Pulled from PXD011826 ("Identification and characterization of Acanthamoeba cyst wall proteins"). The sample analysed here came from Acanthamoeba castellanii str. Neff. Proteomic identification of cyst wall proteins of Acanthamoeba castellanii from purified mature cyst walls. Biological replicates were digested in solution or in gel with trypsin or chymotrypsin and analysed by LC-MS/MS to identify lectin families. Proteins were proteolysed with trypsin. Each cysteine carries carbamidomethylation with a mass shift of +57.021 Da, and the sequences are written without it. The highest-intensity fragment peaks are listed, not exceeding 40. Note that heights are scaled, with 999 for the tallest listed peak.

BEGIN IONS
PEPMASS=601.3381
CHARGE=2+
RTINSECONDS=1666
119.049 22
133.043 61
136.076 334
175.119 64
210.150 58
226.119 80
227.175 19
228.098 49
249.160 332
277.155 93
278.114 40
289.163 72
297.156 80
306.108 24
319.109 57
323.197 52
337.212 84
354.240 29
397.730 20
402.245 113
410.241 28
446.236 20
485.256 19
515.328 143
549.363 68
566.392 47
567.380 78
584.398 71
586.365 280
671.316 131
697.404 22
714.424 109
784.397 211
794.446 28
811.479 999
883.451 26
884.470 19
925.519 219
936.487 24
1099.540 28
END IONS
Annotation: 175.119: y1 | 289.163: y3 | 402.245: y4 | 515.328: y5 | 586.365: y6 | 714.424: y7 | 811.479: y8 | 925.519: y9 | 277.155: b2 | 697.404: y7-NH3 | 794.446: y8-NH3 | 397.730: y8-NH3^2+ | 249.160: a2 | 226.119: PQ internal | 227.175: IL internal | 278.114: YN internal | 297.156: PQA internal | 410.241: PQAI internal | 136.076: imm Y
Ranking:
1) LYNPQAILGGR (99%)
Chemical formula: C54H88N16O15 | Calculated mass: 1200.6615 Da | Explained intensity: 72% | Cleavages seen: 8 of 10 | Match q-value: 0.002 | Protein match: Uncharacterized protein (ACA1_145900, L8GDY5) | Measured neutral mass: 1200.662 Da | Residues whose order the peaks leave open: L1-Y2